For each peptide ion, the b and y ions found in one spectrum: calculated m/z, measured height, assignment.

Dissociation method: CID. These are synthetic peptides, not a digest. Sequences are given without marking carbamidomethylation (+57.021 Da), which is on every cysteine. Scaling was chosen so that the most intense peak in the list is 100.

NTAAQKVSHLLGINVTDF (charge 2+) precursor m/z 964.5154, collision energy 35
- 281.1132|0.9 [y2]
- 287.1350|1.0 [b3]
- 358.1721|2.0 [b4]
- 382.1609|8.3 [y3]
- 469.2462|2.7 [b9++]
- 481.2293|2.8 [y4]
- 486.2307|4.6 [b5]
- 582.3302|6.1 [b11++]
- 595.2722|21.8 [y5]
- 608.3220|0.9 [y11++]
- 610.8409|3.8 [b12++]
- 614.3256|2.6 [b6]
- 657.8563|0.7 [y12++]
- 667.3830|18.1 [b13++]
- 708.3563|5.5 [y6]
- 713.3940|13.1 [b7]
- 721.9037|2.3 [y13++]
- 724.4044|24.1 [b14++]
- 765.3777|22.2 [y7]
- 773.9387|39.7 [b15++]
- 800.4261|8.9 [b8]
- 821.4516|4.8 [y15++]
- 824.4625|17.2 [b16++]
- 856.9702|6.9 [y16++]
- 878.4618|16.4 [y8]
- 881.9760|89.3 [b17++]
- 907.4940|2.3 [y17++]
- 937.4850|10.9 [b9]
- 991.5459|5.6 [y9]
- 1050.5691|27.5 [b10]
- 1128.6047|10.0 [y10]
- 1163.6531|72.5 [b11]
- 1215.6368|12.2 [y11]
- 1220.6746|11.7 [b12]
- 1314.7052|6.1 [y12]
- 1333.7587|100.0 [b13]
- 1442.8002|4.4 [y13]
- 1447.8016|3.1 [b14]
- 1546.8700|1.2 [b15]
- 1570.8588|1.1 [y14]
- 1641.8959|1.8 [y15]
- 1647.9177|0.2 [b16]
- 1712.9330|0.4 [y16]
- 1762.9446|0.1 [b17]

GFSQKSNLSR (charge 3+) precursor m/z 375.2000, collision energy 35
- 131.5791|0.1 [y2++]
- 175.1190|1.2 [y1]
- 188.1212|0.5 [y3++]
- 205.0972|14.4 [b2]
- 245.1426|0.6 [y4++]
- 262.1510|6.7 [y2]
- 274.6450|0.7 [b5++]
- 288.6586|0.7 [y5++]
- 292.1292|1.6 [b3]
- 318.1610|0.6 [b6++]
- 352.7061|5.7 [y6++]
- 375.1825|1.4 [b7++]
- 375.2350|1.4 [y3]
- 416.7354|6.0 [y7++]
- 420.1878|0.3 [b4]
- 431.7245|1.2 [b8++]
- 460.2514|100.0 [y8++]
- 489.2780|2.1 [y4]
- 533.7856|0.1 [y9++]
- 548.2827|0.1 [b5]
- 576.3100|1.0 [y5]
- 635.3148|0.1 [b6]
- 704.4050|0.1 [y6]
- 749.3577|0.1 [b7]
- 832.4636|0.1 [y7]

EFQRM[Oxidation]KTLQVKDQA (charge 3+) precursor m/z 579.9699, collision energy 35
- 218.1135|11.2 [y2]
- 231.1214|16.3 [y4++]
- 277.1183|4.5 [b2]
- 281.1426|2.0 [b4++]
- 333.1405|8.4 [y3]
- 344.6848|8.1 [y6++]
- 401.2269|12.5 [y7++]
- 405.1768|7.0 [b3]
- 418.7078|15.0 [b6++]
- 451.7507|22.2 [y8++]
- 461.2354|43.1 [y4]
- 469.2317|68.0 [b7++]
- 515.7982|44.8 [y9++]
- 560.3038|100.0 [y5]
- 561.2780|41.3 [b4]
- 589.8030|18.2 [b9++]
- 639.3372|54.6 [b10++]
- 667.3665|20.2 [y11++]
- 688.3624|70.0 [y6]
- 703.3846|63.8 [b11++]
- 708.3134|13.5 [b5]
- 731.3958|32.3 [y12++]
- 760.8981|76.3 [b12++]
- 801.4465|71.9 [y7]
- 804.9299|2.7 [y13++]
- 824.9274|23.8 [b13++]
- 836.4083|65.1 [b6]
- 902.4942|43.9 [y8]
- 937.4560|5.7 [b7]
- 1030.5891|2.5 [y9]
- 1050.5400|3.4 [b8]
- 1177.6245|0.2 [y10]
- 1178.5986|0.3 [b9]
- 1277.6671|0.9 [b10]
- 1520.7889|0.2 [b12]

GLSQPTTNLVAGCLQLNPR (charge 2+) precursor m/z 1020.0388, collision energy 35
- 386.2034|19.8 [b4]
- 386.2146|19.8 [y3]
- 483.2562|0.8 [b5]
- 499.2987|15.3 [y4]
- 564.3032|0.2 [y10++]
- 584.3038|1.4 [b6]
- 627.3573|20.0 [y5]
- 685.3515|2.7 [b7]
- 728.3904|0.7 [y13++]
- 740.4413|17.0 [y6]
- 799.3945|2.3 [b8]
- 827.4407|71.8 [y15++]
- 891.4700|9.5 [y16++]
- 900.4720|18.4 [y7]
- 912.4785|9.8 [b9]
- 934.9860|10.6 [y17++]
- 957.4935|85.7 [y8]
- 991.5280|1.8 [y18++]
- 1011.5469|4.8 [b10]
- 1028.5305|100.0 [y9]
- 1082.5841|15.5 [b11]
- 1127.5990|57.4 [y10]
- 1139.6055|3.6 [b12]
- 1240.6831|19.7 [y11]
- 1299.6361|5.5 [b13]
- 1354.7260|22.4 [y12]
- 1412.7202|7.6 [b14]
- 1455.7737|10.2 [y13]
- 1540.7788|9.4 [b15]
- 1556.8213|3.5 [y14]
- 1653.8629|59.2 [b16]
- 1653.8741|59.2 [y15]
- 1767.9058|25.0 [b17]
- 1781.9327|0.3 [y16]
- 1864.9586|0.7 [b18]
- 1868.9647|0.2 [y17]

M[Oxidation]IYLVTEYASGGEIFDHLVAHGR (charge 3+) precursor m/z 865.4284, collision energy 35
- 261.1267|3.9 [b2]
- 270.1561|0.2 [y5++]
- 369.1993|2.3 [y3]
- 395.2275|1.2 [y7++]
- 424.1901|21.2 [b3]
- 440.2365|3.3 [y4]
- 526.2752|1.2 [y9++]
- 537.2741|8.6 [b4]
- 539.3049|3.5 [y5]
- 636.3425|12.4 [b5]
- 647.3386|3.9 [y11++]
- 652.3889|4.3 [y6]
- 675.8493|5.5 [y12++]
- 704.3600|5.7 [y13++]
- 737.3902|8.0 [b6]
- 747.8760|18.7 [y14++]
- 783.3946|52.6 [y15++]
- 789.4478|8.5 [y7]
- 904.4748|6.8 [y8]
- 929.4476|17.7 [y17++]
- 979.9714|100.0 [y18++]
- 1028.4902|8.7 [b18++]
- 1029.4961|77.3 [b8]
- 1029.5056|77.3 [y19++]
- 1051.5432|3.6 [y9]
- 1086.0476|53.8 [y20++]
- 1100.5332|6.1 [b9]
- 1113.5430|4.6 [b20++]
- 1164.6272|5.1 [y10]
- 1167.5793|97.2 [y21++]
- 1182.0725|1.3 [b21++]
- 1187.5653|3.9 [b10]
- 1210.5833|11.6 [b22++]
- 1224.1213|3.4 [y22++]
- 1244.5868|3.2 [b11]
- 1293.6698|1.3 [y11]
- 1301.6083|3.1 [b12]
- 1350.6913|1.3 [y12]
- 1407.7128|0.6 [y13]
- 1430.6508|0.5 [b13]
- 1494.7448|0.3 [y14]
- 1565.7819|0.9 [y15]

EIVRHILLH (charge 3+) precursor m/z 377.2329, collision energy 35
- 156.0768|42.1 [y1]
- 191.6261|0.2 [y3++]
- 243.1339|5.0 [b2]
- 248.1681|17.7 [y4++]
- 249.6554|0.8 [b4++]
- 269.1608|8.6 [y2]
- 316.6976|5.2 [y5++]
- 318.1848|9.4 [b5++]
- 342.2024|1.0 [b3]
- 374.7269|0.3 [b6++]
- 382.2449|31.3 [y3]
- 394.7481|17.0 [y6++]
- 431.2689|13.0 [b7++]
- 444.2823|100.0 [y7++]
- 487.8109|41.8 [b8++]
- 495.3289|23.6 [y4]
- 498.3035|1.3 [b4]
- 500.8244|4.1 [y8++]
- 632.3879|1.1 [y5]
- 635.3624|9.3 [b5]
- 861.5305|0.4 [b7]

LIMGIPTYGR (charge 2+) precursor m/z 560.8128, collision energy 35
- 175.1190|0.2 [y1]
- 227.1754|12.5 [b2]
- 232.1404|0.6 [y2]
- 297.1557|0.8 [y5++]
- 353.6978|0.3 [y6++]
- 358.2159|3.3 [b3]
- 382.2085|0.1 [y7++]
- 395.2037|0.7 [y3]
- 415.2374|15.7 [b4]
- 447.7287|0.2 [y8++]
- 496.2514|1.4 [y4]
- 504.2708|2.0 [y9++]
- 528.3214|73.4 [b5]
- 593.3042|100.0 [y5]
- 625.3742|0.7 [b6]
- 706.3882|5.4 [y6]
- 726.4219|0.6 [b7]
- 763.4097|23.5 [y7]
- 889.4852|0.8 [b8]
- 894.4502|49.4 [y8]
- 946.5067|0.3 [b9]
- 1007.5342|0.4 [y9]

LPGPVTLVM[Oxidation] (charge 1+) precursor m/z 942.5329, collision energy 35
- 265.1216|0.8 [y2]
- 268.1656|0.2 [b3]
- 365.2183|0.9 [b4]
- 378.2057|2.3 [y3]
- 464.2867|19.3 [b5]
- 479.2534|8.6 [y4]
- 565.3344|23.9 [b6]
- 578.3218|0.7 [y5]
- 675.3746|10.0 [y6]
- 678.4185|36.9 [b7]
- 732.3961|34.5 [y7]
- 777.4869|100.0 [b8]
- 829.4488|23.3 [y8]

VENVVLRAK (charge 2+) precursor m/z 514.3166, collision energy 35
- 147.1128|1.4 [y1]
- 218.1499|5.3 [y2]
- 229.1183|21.5 [b2]
- 244.1712|3.2 [y4++]
- 293.7054|0.4 [y5++]
- 343.1612|31.9 [b3]
- 343.2396|31.9 [y6++]
- 374.2510|24.5 [y3]
- 400.2610|56.1 [y7++]
- 405.7452|3.5 [b7++]
- 441.2638|2.1 [b8++]
- 442.2296|26.8 [b4]
- 464.7823|16.7 [y8++]
- 487.3351|53.8 [y4]
- 541.2980|9.0 [b5]
- 586.4035|100.0 [y5]
- 654.3821|4.3 [b6]
- 685.4719|22.2 [y6]
- 799.5148|56.2 [y7]
- 810.4832|13.8 [b7]
- 881.5203|14.1 [b8]
- 928.5574|2.7 [y8]

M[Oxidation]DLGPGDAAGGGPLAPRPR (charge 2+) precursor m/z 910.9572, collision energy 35
- 263.0696|0.2 [b2]
- 272.1717|0.6 [y2]
- 376.1537|1.4 [b3]
- 428.2728|0.2 [y3]
- 433.1751|0.5 [b4]
- 460.7749|0.1 [y9++]
- 489.2856|0.5 [y10++]
- 524.8041|0.4 [y11++]
- 525.3256|2.3 [y4]
- 530.2279|0.3 [b5]
- 560.3227|28.4 [y12++]
- 587.2494|0.4 [b6]
- 596.3627|1.2 [y5]
- 646.3469|0.3 [y14++]
- 694.8733|2.5 [y15++]
- 702.2763|4.4 [b7]
- 709.4468|0.5 [y6]
- 723.3840|3.8 [y16++]
- 773.3134|0.7 [b8]
- 775.3750|0.2 [b17++]
- 779.9261|100.0 [y17++]
- 806.4995|1.0 [y7]
- 823.9014|4.1 [b18++]
- 837.4395|1.9 [y18++]
- 844.3505|1.0 [b9]
- 863.5210|1.3 [y8]
- 920.5425|0.5 [y9]
- 958.3935|0.1 [b11]
- 977.5639|0.6 [y10]
- 1015.4149|0.3 [b12]
- 1048.6011|0.7 [y11]
- 1112.4677|0.2 [b13]
- 1119.6382|13.0 [y12]
- 1225.5518|0.4 [b14]
- 1234.6650|0.5 [y13]
- 1291.6865|0.1 [y14]
- 1296.5889|0.6 [b15]
- 1388.7394|0.2 [y15]
- 1393.6416|0.1 [b16]
- 1445.7607|0.3 [y16]
- 1549.7428|0.8 [b17]
- 1558.8448|0.1 [y17]
- 1646.7955|0.4 [b18]
- 1673.8718|0.1 [y18]

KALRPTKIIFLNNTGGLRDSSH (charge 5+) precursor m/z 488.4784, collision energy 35
- 156.0768|11.6 [y1]
- 157.1130|1.7 [b4+++]
- 157.1153|1.7 [b3++]
- 200.1394|1.2 [b2]
- 201.0945|0.7 [y5+++]
- 223.0875|0.1 [y4++]
- 223.1465|0.1 [b6+++]
- 235.1659|1.1 [b4++]
- 238.7892|0.5 [y6+++]
- 243.1088|1.7 [y2]
- 257.7963|0.7 [y7+++]
- 265.8448|0.7 [b7+++]
- 276.8035|0.6 [y8+++]
- 301.1381|1.5 [y5++]
- 303.5395|1.6 [b8+++]
- 310.4860|4.5 [y9+++]
- 313.2234|1.2 [b3]
- 330.1408|6.7 [y3]
- 334.2161|1.2 [b6++]
- 341.2342|5.8 [b9+++]
- 348.5003|2.2 [y10+++]
- 386.5146|10.3 [y11+++]
- 390.2570|19.7 [b10+++]
- 398.2636|6.5 [b7++]
- 414.7016|100.0 [y8++]
- 424.2093|13.2 [y12+++]
- 427.9517|46.9 [b11+++]
- 454.8056|35.5 [b8++]
- 465.2254|48.5 [y9++]
- 465.9660|41.6 [b12+++]
- 469.3245|9.6 [b4]
- 473.2321|27.3 [y13+++]
- 511.3477|30.4 [b9++]
- 522.2469|67.6 [y10++]
- 548.6215|6.0 [y15+++]
- 556.6700|12.3 [b15+++]
- 566.3773|5.6 [b5]
- 579.2683|98.3 [y11++]
- 584.8819|35.3 [b10++]
- 601.2689|3.8 [y5]
- 613.3719|2.5 [b17+++]
- 625.0024|7.8 [y17+++]
- 635.8104|31.2 [y12++]
- 641.4239|16.7 [b11++]
- 657.3533|3.0 [y18+++]
- 665.4056|3.9 [b18+++]
- 667.4250|4.4 [b6]
- 698.4454|9.9 [b12++]
- 703.7479|0.8 [b19+++]
- 709.3445|11.8 [y13++]
- 709.3870|11.8 [y19+++]
- 714.3529|4.5 [y6]
- 747.0817|2.7 [y20+++]
- 755.4669|3.8 [b13++]
- 765.8866|0.7 [y14++]
- 770.7607|0.8 [y21+++]
- 771.3744|1.0 [y7]
- 795.5200|1.9 [b7]
- 822.4286|1.8 [y15++]
- 828.3959|6.3 [y8]
- 863.0121|0.2 [b16++]
- 908.6040|0.4 [b8]
- 919.5542|0.1 [b17++]
- 929.4435|1.4 [y9]
- 985.5264|0.5 [y18++]
- 997.6047|0.4 [b18++]
- 1021.6880|0.4 [b9]
- 1098.6342|0.3 [b20++]
- 1155.6375|0.3 [y21++]
- 1168.7565|0.1 [b10]